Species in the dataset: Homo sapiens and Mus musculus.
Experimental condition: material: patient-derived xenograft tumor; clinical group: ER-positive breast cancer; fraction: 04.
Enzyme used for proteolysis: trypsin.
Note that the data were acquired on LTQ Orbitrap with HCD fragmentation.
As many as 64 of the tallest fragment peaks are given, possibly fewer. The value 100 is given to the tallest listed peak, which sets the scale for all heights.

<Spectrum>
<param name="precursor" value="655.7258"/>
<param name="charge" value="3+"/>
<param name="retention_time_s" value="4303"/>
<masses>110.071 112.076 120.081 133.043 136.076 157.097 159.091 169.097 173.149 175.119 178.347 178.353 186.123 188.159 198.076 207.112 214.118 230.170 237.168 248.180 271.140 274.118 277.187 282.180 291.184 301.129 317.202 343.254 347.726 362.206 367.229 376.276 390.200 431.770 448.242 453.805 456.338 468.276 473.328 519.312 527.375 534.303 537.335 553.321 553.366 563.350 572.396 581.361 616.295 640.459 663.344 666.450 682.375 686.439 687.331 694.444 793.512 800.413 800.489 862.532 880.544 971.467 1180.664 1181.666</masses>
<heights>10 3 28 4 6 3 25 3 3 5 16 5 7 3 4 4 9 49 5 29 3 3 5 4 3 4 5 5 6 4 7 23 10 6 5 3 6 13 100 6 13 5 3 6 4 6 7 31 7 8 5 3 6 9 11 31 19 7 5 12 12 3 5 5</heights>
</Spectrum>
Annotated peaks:
376.276	y1 +K(tmt)
473.328	y2 +P
237.168	y2++
572.396	y3 +V
686.439	y4 +N
367.229	b1 +(tmt)-H
468.276	b2 +T
581.361	b3 +I
291.184	b3++
694.444	b4 +I
347.726	b4++
793.512	b5 +V
880.544	b6 +S
1180.664	b9 +WGG
563.350	b3-H2O
282.180	b3-H2O++
862.532	b6-H2O
431.770	b6-H2O++
553.321	b8-H2O++
553.366	a3
666.450	a4
157.097	internal-GV
186.123	internal-VN-CO
214.118	internal-VN
271.140	internal-GVN
274.118	internal-SW
301.129	internal-WGG
110.071	imm. H
159.091	imm. W
230.170	tag ion
1181.666	b9 isotope
Ranking:
1) (tmt)-HTIIVSWGGVNVPK(tmt), 99%
PTMs: a TMT 6/10/11-plex tag on the N-terminus and a TMT 6/10/11-plex tag on K14; Molecular formula: C86[13C]8H151N21[15N]2O22; Calculated mass: 1964.1613 Da; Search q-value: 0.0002; From protein: Filamin-C (Flnc, Q8VHX6); Location: 739-752; Taxon: Mus musculus; Precursor neutral mass: 1964.156 Da; Stretches of unproven order: W7-G9